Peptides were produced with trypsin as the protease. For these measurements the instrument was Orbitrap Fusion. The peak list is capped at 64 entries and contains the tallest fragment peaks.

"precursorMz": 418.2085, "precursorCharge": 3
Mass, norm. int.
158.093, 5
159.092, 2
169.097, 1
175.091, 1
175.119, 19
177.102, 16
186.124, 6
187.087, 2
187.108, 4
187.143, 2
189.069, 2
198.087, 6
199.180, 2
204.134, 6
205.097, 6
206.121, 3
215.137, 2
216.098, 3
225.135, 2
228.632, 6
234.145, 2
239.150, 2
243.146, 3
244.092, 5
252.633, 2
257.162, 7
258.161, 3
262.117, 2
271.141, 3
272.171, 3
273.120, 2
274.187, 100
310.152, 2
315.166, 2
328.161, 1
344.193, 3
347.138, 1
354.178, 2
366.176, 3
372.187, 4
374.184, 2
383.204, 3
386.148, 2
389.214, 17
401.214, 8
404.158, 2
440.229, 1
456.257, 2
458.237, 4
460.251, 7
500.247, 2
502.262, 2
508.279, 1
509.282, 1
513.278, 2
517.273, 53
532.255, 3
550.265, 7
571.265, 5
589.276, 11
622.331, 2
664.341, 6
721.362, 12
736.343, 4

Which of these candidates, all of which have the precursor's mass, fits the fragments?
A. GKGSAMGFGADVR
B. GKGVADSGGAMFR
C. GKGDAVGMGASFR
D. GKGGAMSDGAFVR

Candidate A.

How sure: 0.99
Fragment assignments: {"158.09": "y1-NH3", "169.10": "b2-NH3", "175.12": "y1", "177.10": "int. GF-CO", "186.12": "b2", "189.07": "int. MG", "198.09": "int. GSA-H2O", "205.10": "int. GF", "216.10": "int. GSA", "225.14": "b3-H2O", "243.15": "b3", "244.09": "int. GAD", "257.16": "y2-NH3", "262.12": "int. GFG", "274.19": "y2", "344.19": "int. KGSA", "347.14": "int. GSAM", "372.19": "y3-NH3", "383.20": "b5-H2O", "389.21": "y3", "401.21": "b5", "460.25": "y4", "500.25": "y5-NH3", "517.27": "y5", "532.26": "b6", "571.27": "b7-H2O", "589.28": "b7", "664.34": "y6", "721.36": "y7", "736.34": "b8"}